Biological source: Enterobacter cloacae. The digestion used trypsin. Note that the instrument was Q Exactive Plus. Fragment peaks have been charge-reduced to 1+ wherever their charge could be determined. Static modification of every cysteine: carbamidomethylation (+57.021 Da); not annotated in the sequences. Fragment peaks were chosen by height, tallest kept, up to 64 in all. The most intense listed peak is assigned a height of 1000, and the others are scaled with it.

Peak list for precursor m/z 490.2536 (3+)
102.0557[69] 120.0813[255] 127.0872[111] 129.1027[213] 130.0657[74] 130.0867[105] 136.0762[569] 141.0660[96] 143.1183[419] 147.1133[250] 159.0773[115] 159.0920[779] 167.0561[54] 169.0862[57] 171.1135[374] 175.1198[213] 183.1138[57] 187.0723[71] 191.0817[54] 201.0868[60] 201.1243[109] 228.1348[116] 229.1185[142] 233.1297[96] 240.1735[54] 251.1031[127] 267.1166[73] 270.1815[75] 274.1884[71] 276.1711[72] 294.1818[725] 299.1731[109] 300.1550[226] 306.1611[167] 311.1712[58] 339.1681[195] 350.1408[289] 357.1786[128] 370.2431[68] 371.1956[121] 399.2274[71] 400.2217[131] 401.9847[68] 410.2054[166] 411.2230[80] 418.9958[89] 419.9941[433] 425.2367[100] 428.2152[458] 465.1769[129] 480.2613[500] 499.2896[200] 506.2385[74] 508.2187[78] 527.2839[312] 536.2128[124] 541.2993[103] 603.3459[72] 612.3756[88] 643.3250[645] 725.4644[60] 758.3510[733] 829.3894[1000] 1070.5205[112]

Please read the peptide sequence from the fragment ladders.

With a charge of 3+, the precursor at m/z 490.2536 amounts to 1467.739 Da as a neutral molecule.

In the y series, reading runs from the C-terminus and begins at water plus a proton (19.018):
y1 147.1133: +128.0955 = K
y2 294.1818: +147.0685 = F
y3 480.2613: +186.0795 = W
y4 643.3250: +163.0637 = Y
y5 758.3510: +115.0260 = D
y6 829.3894: +71.0384 = A
Interval from the last y ion to the full peptide (MH+): 639.36 = unidentified residues

b series, reading in from the N-terminus, initial value a proton (1.007):
b2 171.1135: +170.1062 = a mass that would fit A + V, or G + L/I
b3 270.1815: +99.0680 = V
b4 399.2274: +129.0459 = E
b 527.2839: +128.0565 = a mass that would fit Q, or A + G

The complement of y 829.3894 lies 113.08 from b 527.2839: L/I

Result: {170.1062}VE{128.0565}LADYWFK, incomplete where a mass is shown. L = Leu or Ile.

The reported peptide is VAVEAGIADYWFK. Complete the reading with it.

VA weighs 170.106, for the gap of 170.1062.
AG weighs 128.059, for the gap of 128.0565.
The peptide's calculated mass is 1467.740 Da.

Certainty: very high
Assignments:
- 102.0557: immonium E
- 120.0813: immonium F
- 129.1027: y1-H2O
- 130.0867: y1-NH3
- 136.0762: immonium Y
- 143.1183: a2
- 147.1133: y1
- 159.0773: int AD-CO
- 159.0920: immonium W
- 171.1135: b2
- 187.0723: int AD
- 201.0868: int EA
- 201.1243: int VE-CO
- 229.1185: int VE
- 270.1815: b3
- 276.1711: y2-H2O
- 294.1818: y2
- 300.1550: int AVE
- 357.1786: int VEAG
- 371.1956: int AVEA
- 399.2274: b4
- 465.1769: int DYW
- 480.2613: y3
- 499.2896: a6
- 527.2839: b6
- 536.2128: int ADYW
- 643.3250: y4
- 758.3510: y5
- 829.3894: y6